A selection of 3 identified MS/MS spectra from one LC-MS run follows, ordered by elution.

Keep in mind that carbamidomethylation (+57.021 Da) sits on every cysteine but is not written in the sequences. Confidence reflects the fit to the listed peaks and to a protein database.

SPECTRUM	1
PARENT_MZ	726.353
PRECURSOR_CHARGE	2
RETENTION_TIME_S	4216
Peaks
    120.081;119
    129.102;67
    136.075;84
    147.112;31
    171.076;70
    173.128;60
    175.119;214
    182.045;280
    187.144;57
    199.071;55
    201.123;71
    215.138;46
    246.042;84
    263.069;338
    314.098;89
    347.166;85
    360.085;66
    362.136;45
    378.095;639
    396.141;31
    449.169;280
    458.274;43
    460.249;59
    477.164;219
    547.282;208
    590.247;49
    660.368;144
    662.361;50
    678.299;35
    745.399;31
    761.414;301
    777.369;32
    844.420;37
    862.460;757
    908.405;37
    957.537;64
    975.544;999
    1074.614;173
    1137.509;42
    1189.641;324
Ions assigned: 173.128 LS-CO internal, 175.119 y1, 187.144 LT-CO internal, 199.071 b2-CH4SO, 201.123 LS internal, 215.138 LT internal, 263.069 b2, 314.098 b3-CH4SO, 347.166 y3, 360.085 b3-H2O, 362.136 M[Oxidation]DV internal, 378.095 b3, 449.169 a4, 460.249 y4, 477.164 b4, 547.282 y5, 590.247 b5, 660.368 y6, 761.414 y7, 862.460 y8, 957.537 y9-H2O, 975.544 y9, 1074.614 y10, 1189.641 y11
Putative peptide: DM[Oxidation]DVLTTLSLGDR (confidence 0.99)
Calculated monoisotopic mass: 1450.6974 Da | Species: Homo sapiens | Order not fixed by the main ion series: D1-M2, G11-D12

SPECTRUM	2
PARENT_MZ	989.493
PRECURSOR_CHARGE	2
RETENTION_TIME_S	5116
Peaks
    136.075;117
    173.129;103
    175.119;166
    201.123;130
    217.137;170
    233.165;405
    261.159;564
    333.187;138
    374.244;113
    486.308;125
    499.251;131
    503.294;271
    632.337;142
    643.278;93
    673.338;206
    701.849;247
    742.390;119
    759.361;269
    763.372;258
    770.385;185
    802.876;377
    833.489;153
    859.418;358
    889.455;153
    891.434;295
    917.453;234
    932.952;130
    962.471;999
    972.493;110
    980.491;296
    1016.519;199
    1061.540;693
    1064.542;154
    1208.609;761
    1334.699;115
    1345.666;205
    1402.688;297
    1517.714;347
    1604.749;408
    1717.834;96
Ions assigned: 173.129 LS-CO internal, 175.119 y1, 201.123 LS internal, 233.165 a2, 261.159 b2, 333.187 y3, 374.244 b3, 503.294 y5, 632.337 y6, 673.338 y12^2+, 701.849 y13^2+, 742.390 a7, 759.361 y14^2+, 763.372 y7, 770.385 b7, 802.876 y15^2+, 859.418 y16^2+, 889.455 a8, 891.434 y8, 917.453 b8, 932.952 y17^2+, 962.471 y9, 980.491 p-H2O^2+, 1016.519 b9, 1061.540 y10, 1208.609 y11, 1345.666 y12, 1402.688 y13, 1517.714 y14, 1604.749 y15, 1717.834 y16
Putative peptide: LFLSN[Deamidated]GHFVAQMEGLGTR (confidence 0.99)
Calculated monoisotopic mass: 1976.9778 Da | Species: Homo sapiens | Order not fixed by the main ion series: G14-L15, G16-T17

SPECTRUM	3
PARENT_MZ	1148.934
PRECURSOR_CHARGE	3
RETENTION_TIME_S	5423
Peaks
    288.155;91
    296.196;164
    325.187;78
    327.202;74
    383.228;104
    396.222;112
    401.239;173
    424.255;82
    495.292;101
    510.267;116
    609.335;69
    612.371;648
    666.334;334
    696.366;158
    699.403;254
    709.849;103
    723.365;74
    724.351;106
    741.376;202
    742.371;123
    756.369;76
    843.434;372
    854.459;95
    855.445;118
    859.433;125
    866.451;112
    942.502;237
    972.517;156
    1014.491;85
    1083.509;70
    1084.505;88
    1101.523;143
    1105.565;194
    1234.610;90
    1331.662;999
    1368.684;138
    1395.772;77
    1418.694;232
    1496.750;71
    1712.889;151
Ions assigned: 288.155 SLS internal, 401.239 ISLS internal, 510.267 y4, 609.335 y5, 666.334 y11^2+, 696.366 y6, 709.849 y12^2+, 843.434 y7, 866.451 y15^2+, 942.502 y8, 1105.565 y9, 1234.610 y10, 1331.662 y11, 1418.694 y12, 1712.889 b15
Putative peptide: PFTIARNADQEELVKISLSPEYVFSVSTFR isolated at M+1 (confidence 0.90)
Calculated monoisotopic mass: 3442.7773 Da | Species: Homo sapiens | Order not fixed by the main ion series: P1-K15, I16-L18, S27-R30

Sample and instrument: Species: Homo sapiens. Experimental condition: material: lung tissue; clinical group: lung adenocarcinoma tumor; method: nanoLC-MS/MS, Q Exactive Plus, data-dependent, label-free. For these spectra the fragmentation method was HCD.